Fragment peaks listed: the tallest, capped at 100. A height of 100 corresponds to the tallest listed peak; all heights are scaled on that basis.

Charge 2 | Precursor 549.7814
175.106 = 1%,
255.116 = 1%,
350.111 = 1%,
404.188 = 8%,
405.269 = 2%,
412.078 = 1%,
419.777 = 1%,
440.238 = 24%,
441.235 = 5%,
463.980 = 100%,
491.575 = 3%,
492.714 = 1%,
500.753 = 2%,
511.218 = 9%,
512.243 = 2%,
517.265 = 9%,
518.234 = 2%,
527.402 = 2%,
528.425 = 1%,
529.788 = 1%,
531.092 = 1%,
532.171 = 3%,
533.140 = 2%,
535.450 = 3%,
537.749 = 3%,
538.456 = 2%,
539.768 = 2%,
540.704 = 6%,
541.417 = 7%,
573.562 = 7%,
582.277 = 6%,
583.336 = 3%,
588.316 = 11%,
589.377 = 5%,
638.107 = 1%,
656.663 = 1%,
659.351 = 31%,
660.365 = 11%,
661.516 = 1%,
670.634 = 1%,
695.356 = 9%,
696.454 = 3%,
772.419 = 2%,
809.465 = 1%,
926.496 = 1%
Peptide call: GDPGIAALNDR
P(correct): 99%
Calculated monoisotopic mass: 1097.5465 Da
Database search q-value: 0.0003
Matched peaks:
659.35: y6
660.37: y6 13C
588.32: y5
517.27: y4
695.36: b8
404.19: y3
582.28: b7
512.24: y10-H2O²⁺
772.42: y7
926.50: y9

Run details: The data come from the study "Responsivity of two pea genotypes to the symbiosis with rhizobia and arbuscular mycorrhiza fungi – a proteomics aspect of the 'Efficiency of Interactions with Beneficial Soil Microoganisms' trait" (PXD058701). Sample: Lathyrus oleraceus. The sample: strain: k-3358 (low responsive); material: root; treatment: non-inoculated control; time: 4 weeks growth; medium: non-sterile soil. Digestion: trypsin. The instrument in this experiment was LTQ Orbitrap; ions were fragmented by CID.